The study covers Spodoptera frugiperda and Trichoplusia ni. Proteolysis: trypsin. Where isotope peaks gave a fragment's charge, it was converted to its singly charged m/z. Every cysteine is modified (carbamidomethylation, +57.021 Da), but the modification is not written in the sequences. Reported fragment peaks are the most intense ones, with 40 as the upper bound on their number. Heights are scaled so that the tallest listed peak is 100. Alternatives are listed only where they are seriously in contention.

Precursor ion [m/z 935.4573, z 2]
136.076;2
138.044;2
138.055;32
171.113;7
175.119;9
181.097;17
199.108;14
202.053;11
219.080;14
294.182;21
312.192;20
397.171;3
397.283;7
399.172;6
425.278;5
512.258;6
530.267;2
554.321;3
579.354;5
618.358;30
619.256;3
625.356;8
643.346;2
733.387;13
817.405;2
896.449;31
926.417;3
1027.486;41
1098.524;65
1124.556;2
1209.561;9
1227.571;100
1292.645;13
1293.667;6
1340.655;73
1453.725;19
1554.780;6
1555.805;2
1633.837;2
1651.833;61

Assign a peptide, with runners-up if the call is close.
AM(ox)PTLIEAMYDSSVAVR (0.99)

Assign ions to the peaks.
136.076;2 [Y immonium]
138.044;2 [unassigned]
138.055;32 [unassigned]
171.113;7 [VA internal]
175.119;9 [y1]
181.097;17 [PT-H2O internal]
199.108;14 [PT internal]
202.053;11 [unassigned]
219.080;14 [b2]
294.182;21 [PTL-H2O internal]
312.192;20 [PTL internal]
397.171;3 [unassigned]
397.283;7 [unassigned]
399.172;6 [b4-H2O]
425.278;5 [PTLI internal]
512.258;6 [b5-H2O]
530.267;2 [b5]
554.321;3 [PTLIE internal]
579.354;5 [b6-CH4SO]
618.358;30 [y6]
619.256;3 [unassigned]
625.356;8 [PTLIEA internal]
643.346;2 [b6]
733.387;13 [y7]
817.405;2 [y15-H2O(2+)]
896.449;31 [y8]
926.417;3 [unassigned]
1027.486;41 [y9]
1098.524;65 [y10]
1124.556;2 [unassigned]
1209.561;9 [y11-H2O]
1227.571;100 [y11]
1292.645;13 [unassigned]
1293.667;6 [unassigned]
1340.655;73 [y12]
1453.725;19 [y13]
1554.780;6 [y14]
1555.805;2 [unassigned]
1633.837;2 [y15-H2O]
1651.833;61 [y15]

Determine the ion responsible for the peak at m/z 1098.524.
m/z 1098.524 = y10; the last 10 residues (AMYDSSVAVR), charge 1+.